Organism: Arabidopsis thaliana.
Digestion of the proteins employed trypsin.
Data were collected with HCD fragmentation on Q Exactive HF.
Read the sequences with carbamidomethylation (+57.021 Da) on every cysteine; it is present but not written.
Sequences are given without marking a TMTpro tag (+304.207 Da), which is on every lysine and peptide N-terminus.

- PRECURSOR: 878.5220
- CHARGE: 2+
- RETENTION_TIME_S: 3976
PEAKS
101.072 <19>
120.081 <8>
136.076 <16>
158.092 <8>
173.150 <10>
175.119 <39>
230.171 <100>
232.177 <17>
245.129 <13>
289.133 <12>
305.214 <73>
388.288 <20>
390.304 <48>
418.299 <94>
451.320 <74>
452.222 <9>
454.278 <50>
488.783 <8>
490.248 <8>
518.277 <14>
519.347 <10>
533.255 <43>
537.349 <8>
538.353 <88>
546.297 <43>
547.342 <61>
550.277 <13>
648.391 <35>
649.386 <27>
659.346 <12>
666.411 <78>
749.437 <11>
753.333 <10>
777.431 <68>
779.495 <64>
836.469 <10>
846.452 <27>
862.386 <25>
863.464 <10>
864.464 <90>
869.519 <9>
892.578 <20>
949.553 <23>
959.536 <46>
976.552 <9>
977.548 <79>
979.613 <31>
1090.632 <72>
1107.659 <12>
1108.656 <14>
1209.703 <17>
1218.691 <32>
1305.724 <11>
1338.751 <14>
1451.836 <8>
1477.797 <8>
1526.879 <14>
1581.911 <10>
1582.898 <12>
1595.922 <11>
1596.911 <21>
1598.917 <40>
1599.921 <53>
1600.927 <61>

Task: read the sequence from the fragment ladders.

Given a precursor m/z of 878.5220 and a charge of 2+, the neutral mass equals 1755.029 Da.

Starting from water plus a proton (19.018), the y series reads from the C-terminus:
y1 451.320: +432.302 = K(+304.21)
y2 538.353: +87.033 = S
y3 666.411: +128.058 = Q
y4 779.495: +113.084 = L/I
y5 892.578: +113.083 = L/I
y6 979.613: +87.035 = S
y7 1108.656: +129.043 = E
y8 1209.703: +101.047 = T
y9 1338.751: +129.048 = E
Subtract the last y ion from the whole peptide (MH+): 417.29 = L/I with the terminal +304.21

b series, read from the N-terminus, starting from a proton (1.007):
b1 418.299: +417.292 = L/I with the terminal +304.21
b2 547.342: +129.043 = E
b3 648.391: +101.049 = T
b4 777.431: +129.040 = E
b5 864.464: +87.033 = S
b6 977.548: +113.084 = L/I
b7 1090.632: +113.084 = L/I
b8 1218.691: +128.059 = Q
b9 1305.724: +87.033 = S
Remainder from the last b ion to MH+ minus water: 432.30 = K(+304.21)

Sequence matched: LETESLLQSK (theoretical mass 1755.028 Da). Caveat: nothing in these steps tells L from I.

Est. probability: 99%
Ions assigned:
| m/z | ion |
|---|---|
| 101.07 | Q immonium |
| 305.21 | cleaved tag |
| 390.30 | a1 |
| 418.30 | b1 |
| 451.32 | y1 |
| 519.35 | a2 |
| 538.35 | y2 |
| 547.34 | b2 |
| 648.39 | b3 |
| 649.39 | y3-NH3 |
| 666.41 | y3 |
| 749.44 | a4 |
| 777.43 | b4 |
| 779.50 | y4 |
| 836.47 | a5 |
| 846.45 | b5-H2O |
| 864.46 | b5 |
| 869.52 | precursor-H2O++ |
| 892.58 | y5 |
| 949.55 | a6 |
| 959.54 | b6-H2O |
| 977.55 | b6 |
| 979.61 | y6 |
| 1090.63 | b7 |
| 1108.66 | y7 |
| 1209.70 | y8 |
| 1218.69 | b8 |
| 1305.72 | b9 |
| 1338.75 | y9 |